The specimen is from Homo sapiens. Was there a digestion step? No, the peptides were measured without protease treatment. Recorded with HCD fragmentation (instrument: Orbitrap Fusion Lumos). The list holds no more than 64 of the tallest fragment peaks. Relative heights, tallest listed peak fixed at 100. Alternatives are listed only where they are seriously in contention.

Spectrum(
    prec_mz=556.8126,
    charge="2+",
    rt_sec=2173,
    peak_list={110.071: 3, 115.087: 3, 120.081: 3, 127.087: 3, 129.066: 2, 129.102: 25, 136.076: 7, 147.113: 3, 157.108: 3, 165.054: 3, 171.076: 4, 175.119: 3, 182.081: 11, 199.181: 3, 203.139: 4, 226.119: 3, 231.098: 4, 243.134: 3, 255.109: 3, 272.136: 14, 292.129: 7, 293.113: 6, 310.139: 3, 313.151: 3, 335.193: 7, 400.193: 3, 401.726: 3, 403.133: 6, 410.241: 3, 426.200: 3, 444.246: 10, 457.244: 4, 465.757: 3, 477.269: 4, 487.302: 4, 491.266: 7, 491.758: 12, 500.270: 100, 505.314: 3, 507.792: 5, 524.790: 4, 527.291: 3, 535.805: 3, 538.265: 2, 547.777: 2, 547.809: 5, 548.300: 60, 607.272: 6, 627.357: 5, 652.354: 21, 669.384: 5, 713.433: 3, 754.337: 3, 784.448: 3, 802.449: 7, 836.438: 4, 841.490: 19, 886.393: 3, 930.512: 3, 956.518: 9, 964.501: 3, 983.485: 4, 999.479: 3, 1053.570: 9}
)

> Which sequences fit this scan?
RDQLRPSQL
Confidence in the match: 0.99

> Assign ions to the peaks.
243.134 (y_2-NH3), 255.109 (b_2-NH3), 272.136 (b_2), 313.151 (internal-PSQ), 335.193 (b_5++), 400.193 (b_3), 444.246 (y_4), 491.266 (b_8++), 547.809 (parent-H2O++), 548.300 (parent-NH3++), 652.354 (b_5-NH3), 669.384 (b_5), 713.433 (y_6), 836.438 (b_7-NH3), 841.490 (y_7), 956.518 (y_8), 964.501 (b_8-NH3)
Probably co-isolated: KTKFPAEQY (2+), giving 182.081 (y_1), 310.139 (y_2), 505.314 (b_4), 607.272 (y_5), 754.337 (y_6), 802.449 (b_7), 930.512 (b_8), 983.485 (y_8)